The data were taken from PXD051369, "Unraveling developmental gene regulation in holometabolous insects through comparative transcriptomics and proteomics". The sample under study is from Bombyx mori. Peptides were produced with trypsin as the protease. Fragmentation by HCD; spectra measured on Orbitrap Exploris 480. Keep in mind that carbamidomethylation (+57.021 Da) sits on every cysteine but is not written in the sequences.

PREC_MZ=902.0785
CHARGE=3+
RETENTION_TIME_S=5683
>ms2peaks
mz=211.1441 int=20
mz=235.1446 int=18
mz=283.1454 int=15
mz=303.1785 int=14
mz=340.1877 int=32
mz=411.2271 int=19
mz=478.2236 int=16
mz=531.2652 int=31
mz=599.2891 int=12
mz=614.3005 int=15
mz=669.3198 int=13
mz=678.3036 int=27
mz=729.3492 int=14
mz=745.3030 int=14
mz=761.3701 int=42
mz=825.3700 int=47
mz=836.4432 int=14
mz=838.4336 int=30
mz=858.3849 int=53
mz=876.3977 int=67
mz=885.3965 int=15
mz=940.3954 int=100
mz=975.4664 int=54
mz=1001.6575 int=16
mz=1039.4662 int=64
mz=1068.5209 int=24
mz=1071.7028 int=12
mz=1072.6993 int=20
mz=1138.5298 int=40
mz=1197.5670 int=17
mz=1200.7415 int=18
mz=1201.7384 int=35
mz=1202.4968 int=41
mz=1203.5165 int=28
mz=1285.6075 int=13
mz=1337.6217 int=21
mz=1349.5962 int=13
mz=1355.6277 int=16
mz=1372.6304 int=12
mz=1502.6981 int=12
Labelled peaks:
303.1785  y2
531.2652  y4
678.3036  y5
825.3700  y6
940.3954  y7
1039.4662  y8
1349.5962  y10
729.3492  b6
858.3849  b7
478.2236  b8^2+
1068.5209  b9
1197.5670  b10
599.2891  b10^2+
1355.6277  b12
1502.6981  b13
614.3005  y5-CH4SO
761.3701  y6-CH4SO
876.3977  y7-CH4SO
975.4664  y8-CH4SO
1138.5298  y9-CH4SO
1285.6075  y10-CH4SO
1372.6304  y11-CH4SO
1337.6217  b12-H2O
669.3198  b12-H2O^2+
211.1441  internal-PL
340.1877  internal-EPL
411.2271  internal-PLEA
Peptide: IKNDEEEPLEASFYVDFM(ox)NNQR
Assignment confidence: 0.99
Modified residues: oxidation on M18
Formula: C117H174N30O42S
Theoretical neutral mass: 2703.2123 Da
Mass error: +0.5 ppm
Intensity explained: 75%
Precursor neutral mass: 2703.214 Da
Peptide ends: one end was not made by the enzyme
Order not fixed by the main ion series: I1-E6, A11-S12, Q21-R22